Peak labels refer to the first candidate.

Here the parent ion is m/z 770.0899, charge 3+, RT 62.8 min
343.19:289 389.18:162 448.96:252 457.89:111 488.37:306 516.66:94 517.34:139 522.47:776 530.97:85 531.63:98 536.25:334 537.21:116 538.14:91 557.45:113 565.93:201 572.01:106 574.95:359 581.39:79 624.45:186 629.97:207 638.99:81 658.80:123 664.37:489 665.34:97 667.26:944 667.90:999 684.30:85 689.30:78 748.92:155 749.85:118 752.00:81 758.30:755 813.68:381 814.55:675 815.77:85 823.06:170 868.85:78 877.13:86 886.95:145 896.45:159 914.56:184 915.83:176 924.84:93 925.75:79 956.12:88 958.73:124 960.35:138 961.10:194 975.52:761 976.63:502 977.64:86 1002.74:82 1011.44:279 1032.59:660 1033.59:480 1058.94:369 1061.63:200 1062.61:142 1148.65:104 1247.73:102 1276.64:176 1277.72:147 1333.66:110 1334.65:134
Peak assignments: 343.19 b1, 389.18 y3, 488.37 y8^2, 516.66 y9^2, 536.25 y4, 537.21 y4 iso1, 572.01 y10-18^2, 574.95 b8^2, 624.45 y11^2, 629.97 b9-18^2, 638.99 b9^2, 664.37 y5, 665.34 y5 iso1, 667.26 b10^2, 684.30 b4, 823.06 b13^2, 886.95 b14^2 or y15^2, 896.45 b6-18, 914.56 b6, 975.52 y8, 976.63 y8 iso1, 1032.59 y9, 1033.59 y9 iso1, 1061.63 b7, 1062.61 b7 iso1, 1148.65 b8, 1247.73 y11, 1276.64 b9, 1277.72 b9 iso1, 1333.66 b10
Best hit: [TMT6plex]-LPPFETFSQGPTLQFTLR (confidence 99%)
Formula: C106[13C]4H167N24[15N]O29
Calculated mass: 2307.2466 Da
Explained intensity: 52%
Bond coverage: 10 of 17
Protein match: Polycomb protein SUZ12 (SUZ12, Q15022)
Position in protein: 343-360
Organism: Homo sapiens
Precursor neutral mass: 2307.248 Da
Residues the ladder does not order: P2-F4, E5-T6, P11-L13, T16-R18

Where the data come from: The sample originates from Homo sapiens. The study evaluates how the choice of heating temperatures affects the sensitivity of the proteome integral solubility alteration (PISA) thermal shift assay. Human cell line lysate was treated with a ligand (here 10 mM NAD) or control, heated at selected temperatures (52 and 54 °C), and the soluble fractions were compared by TMT-based quantitative proteomics. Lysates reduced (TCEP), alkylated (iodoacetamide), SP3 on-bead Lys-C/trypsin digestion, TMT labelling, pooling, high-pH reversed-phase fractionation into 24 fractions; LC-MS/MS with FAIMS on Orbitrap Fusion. Recorded for this sample: material: cell line lysate. Digestion: trypsin. Fragment spectra were generated by CID and measured on Orbitrap Fusion. The fragment scans are low resolution (about ±0.5 m/z).